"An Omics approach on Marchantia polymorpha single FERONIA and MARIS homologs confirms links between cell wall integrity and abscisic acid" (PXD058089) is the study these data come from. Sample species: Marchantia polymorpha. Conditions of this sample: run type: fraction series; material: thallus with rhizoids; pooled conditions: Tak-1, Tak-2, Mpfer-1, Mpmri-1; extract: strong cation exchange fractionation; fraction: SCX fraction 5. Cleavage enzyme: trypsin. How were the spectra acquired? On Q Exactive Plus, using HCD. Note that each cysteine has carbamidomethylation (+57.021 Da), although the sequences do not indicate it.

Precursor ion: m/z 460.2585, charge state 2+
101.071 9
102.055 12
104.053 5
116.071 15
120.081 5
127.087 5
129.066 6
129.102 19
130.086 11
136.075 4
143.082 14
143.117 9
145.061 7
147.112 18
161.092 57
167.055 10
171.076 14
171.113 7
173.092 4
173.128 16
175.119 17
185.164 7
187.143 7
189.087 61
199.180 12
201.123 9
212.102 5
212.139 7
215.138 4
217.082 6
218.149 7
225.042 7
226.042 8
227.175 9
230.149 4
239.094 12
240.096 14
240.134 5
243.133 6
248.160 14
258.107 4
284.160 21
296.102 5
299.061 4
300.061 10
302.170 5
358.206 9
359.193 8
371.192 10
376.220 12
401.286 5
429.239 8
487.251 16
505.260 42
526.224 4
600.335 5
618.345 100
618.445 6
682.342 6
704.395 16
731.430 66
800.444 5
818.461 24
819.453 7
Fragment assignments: {"101.071": "imm. Q", "102.055": "imm. E", "129.102": "y(1)-H2O", "130.086": "y(1)-NH3", "147.112": "y(1)", "161.092": "a(2)", "171.076": "b(2)-H2O", "173.128": "internal SI-CO", "189.087": "b(2)", "199.180": "internal IL-CO", "201.123": "internal SI", "215.138": "internal LE-CO", "227.175": "internal IL", "230.149": "y(2)-H2O", "240.096": "internal EQ-H2O", "243.133": "internal LE", "248.160": "y(2)", "258.107": "internal EQ", "284.160": "b(3)-H2O", "302.170": "b(3)", "358.206": "y(3)-H2O", "359.193": "y(3)-NH3", "371.192": "internal LEQ", "376.220": "y(3)", "487.251": "y(4)-H2O", "505.260": "y(4)", "600.335": "y(5)-H2O", "618.345": "y(5)", "731.430": "y(6)", "800.444": "y(7)-H2O", "818.461": "y(7)"}
Top hit: TSILEQTK
Certainty: high, 99%
Mods: none
Calculated mass: 918.5022 Da
Precursor mass error: +0.3 ppm
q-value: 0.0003